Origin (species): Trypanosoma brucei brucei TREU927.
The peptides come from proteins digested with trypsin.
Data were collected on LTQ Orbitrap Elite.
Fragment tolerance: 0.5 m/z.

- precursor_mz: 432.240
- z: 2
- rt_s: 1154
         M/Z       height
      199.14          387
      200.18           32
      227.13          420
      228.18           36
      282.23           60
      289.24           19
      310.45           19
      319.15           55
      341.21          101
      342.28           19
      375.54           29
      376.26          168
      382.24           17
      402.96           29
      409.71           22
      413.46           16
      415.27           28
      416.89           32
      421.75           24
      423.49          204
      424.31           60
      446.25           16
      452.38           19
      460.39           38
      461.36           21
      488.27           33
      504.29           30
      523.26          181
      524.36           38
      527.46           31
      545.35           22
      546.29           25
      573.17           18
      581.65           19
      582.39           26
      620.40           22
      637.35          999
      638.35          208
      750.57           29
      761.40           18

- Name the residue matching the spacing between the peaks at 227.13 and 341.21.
  Delta = 114.08; match: asparagine (N) (residue mass 114.04).

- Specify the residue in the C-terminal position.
  It is arginine (R).

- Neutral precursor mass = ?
  From (m/z − 1.00728) × 2 we get 862.465 Da.

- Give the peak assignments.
  376.26: y3, 523.26: y4, 637.35: y5, 319.15: y5^2+, 227.13: b2, 341.21: b3, 488.27: b4, 199.14: a2, 423.49: precursor-18^2+, 524.36: y4 M+1, 638.35: y5 M+1

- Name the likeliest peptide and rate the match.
  LLNFSNR (0.99)

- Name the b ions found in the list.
  b2, b3 and b4.

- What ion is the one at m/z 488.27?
  The peak at m/z 488.27 is assigned to b4, which represents the first 4 residues (LLNF), charge 1+.

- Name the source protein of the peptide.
  Treble clef zinc finger domain-containing protein (Tb10.61.3110, Q388L7), residues 56 to 62.

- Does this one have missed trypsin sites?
  There are none.